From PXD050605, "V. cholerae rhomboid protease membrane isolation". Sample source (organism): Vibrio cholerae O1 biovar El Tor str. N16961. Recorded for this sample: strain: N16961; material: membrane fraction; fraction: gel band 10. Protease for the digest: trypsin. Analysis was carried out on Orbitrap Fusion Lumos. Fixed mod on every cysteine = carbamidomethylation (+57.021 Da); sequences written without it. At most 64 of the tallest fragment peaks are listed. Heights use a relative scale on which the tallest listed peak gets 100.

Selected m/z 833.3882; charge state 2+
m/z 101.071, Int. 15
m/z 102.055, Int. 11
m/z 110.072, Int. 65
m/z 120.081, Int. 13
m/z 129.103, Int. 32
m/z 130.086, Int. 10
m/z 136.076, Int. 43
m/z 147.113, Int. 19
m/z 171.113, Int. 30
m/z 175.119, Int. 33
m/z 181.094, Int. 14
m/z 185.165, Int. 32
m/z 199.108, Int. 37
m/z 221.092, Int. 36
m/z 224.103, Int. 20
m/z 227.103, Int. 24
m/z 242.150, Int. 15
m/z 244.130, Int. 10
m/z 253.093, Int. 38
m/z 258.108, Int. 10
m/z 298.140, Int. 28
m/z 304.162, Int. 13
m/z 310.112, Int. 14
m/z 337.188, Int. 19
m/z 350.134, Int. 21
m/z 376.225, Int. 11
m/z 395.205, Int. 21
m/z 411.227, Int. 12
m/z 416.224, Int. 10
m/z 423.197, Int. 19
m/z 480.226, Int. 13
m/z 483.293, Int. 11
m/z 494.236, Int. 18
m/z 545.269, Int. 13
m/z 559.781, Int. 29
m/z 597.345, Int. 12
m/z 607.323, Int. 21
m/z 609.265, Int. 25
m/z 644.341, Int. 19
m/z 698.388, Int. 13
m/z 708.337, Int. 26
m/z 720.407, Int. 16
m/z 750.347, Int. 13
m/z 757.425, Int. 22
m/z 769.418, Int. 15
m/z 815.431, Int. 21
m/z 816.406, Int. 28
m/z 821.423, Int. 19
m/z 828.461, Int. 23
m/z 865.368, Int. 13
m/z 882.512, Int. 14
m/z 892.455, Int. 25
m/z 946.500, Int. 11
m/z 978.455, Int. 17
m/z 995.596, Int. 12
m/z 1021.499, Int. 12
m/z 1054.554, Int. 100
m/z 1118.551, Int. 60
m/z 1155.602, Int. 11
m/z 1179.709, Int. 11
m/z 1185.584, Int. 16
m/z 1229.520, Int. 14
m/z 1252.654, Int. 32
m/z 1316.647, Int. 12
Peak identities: y1+ +R 175.12; y4+ +SAM(ox) 480.23; y5+ +E 609.27; y6+ +V 708.34; y7+ +L 821.42; y8+ +A 892.46; y9+ +E 1021.50; y10+ +P 1118.55; y10++ 559.78; y12+ +PT 1316.65; b2+ +YG 221.09; b3+ +E 350.13; y4-CH4SO+ 416.22; y5-CH4SO+ 545.27; y6-CH4SO+ 644.34; y7-CH4SO+ 757.43; y8-CH4SO+ 828.46; y10-CH4SO+ 1054.55; y11-CH4SO+ 1155.60; y12-CH4SO+ 1252.65; int PEA 298.14; int PEAL 411.23; immonium E 102.06; immonium Y 136.08
Hits: {"YGEPTPEALVESAM(ox)R": "fairly high, 90%"}
PTMs: oxidation on M14 | Molecular formula: C71H112N18O26S | Calculated mass: 1664.7716 Da | Mass error: -5.8 ppm | Explained intensity: 46% | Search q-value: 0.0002 | Protein: 4-hydroxy-3-methylbut-2-en-1-yl diphosphate synthase (flavodoxin) (ispG, Q9KTX1) | Neutral mass: 1664.762 Da